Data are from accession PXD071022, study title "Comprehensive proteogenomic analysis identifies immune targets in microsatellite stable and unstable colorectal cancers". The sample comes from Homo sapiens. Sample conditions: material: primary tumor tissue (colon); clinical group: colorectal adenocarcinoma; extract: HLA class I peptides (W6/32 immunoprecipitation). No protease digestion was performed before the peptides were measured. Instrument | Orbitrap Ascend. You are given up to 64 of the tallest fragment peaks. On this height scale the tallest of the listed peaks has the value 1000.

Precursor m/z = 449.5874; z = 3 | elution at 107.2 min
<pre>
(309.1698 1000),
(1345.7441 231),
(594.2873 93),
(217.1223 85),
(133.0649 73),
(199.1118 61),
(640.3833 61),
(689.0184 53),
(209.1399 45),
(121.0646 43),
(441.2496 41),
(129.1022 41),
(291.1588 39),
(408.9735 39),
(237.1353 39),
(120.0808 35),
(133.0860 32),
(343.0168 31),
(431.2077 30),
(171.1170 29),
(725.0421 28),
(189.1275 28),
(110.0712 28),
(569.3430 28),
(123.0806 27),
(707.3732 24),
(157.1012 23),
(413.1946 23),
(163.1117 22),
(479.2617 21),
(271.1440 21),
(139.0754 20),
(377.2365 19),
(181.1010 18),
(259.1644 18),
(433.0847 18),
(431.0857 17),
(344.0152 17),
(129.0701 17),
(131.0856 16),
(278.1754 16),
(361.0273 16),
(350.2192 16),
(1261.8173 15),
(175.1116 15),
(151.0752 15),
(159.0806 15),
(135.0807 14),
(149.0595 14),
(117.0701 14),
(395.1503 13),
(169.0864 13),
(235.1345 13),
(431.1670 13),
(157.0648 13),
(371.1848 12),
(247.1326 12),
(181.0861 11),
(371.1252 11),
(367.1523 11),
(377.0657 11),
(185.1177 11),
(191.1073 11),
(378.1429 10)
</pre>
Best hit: HVLEDIAKFFK
Estimated confidence: 99%
PTMs: none | Theoretical neutral mass: 1345.7394 Da | Share of listed intensity explained: 17% | Taxon: Homo sapiens | Measured neutral mass: 1345.740 Da
Assignments: immonium H (110.07); immonium F (120.08); y1-H2O (129.10); a2 (209.14); b2 (237.14); b3 (350.22); y6++ (377.24); y3 (441.25); b4 (479.26); y4 (569.34); b5 (594.29); y5 (640.38); b6 (707.37)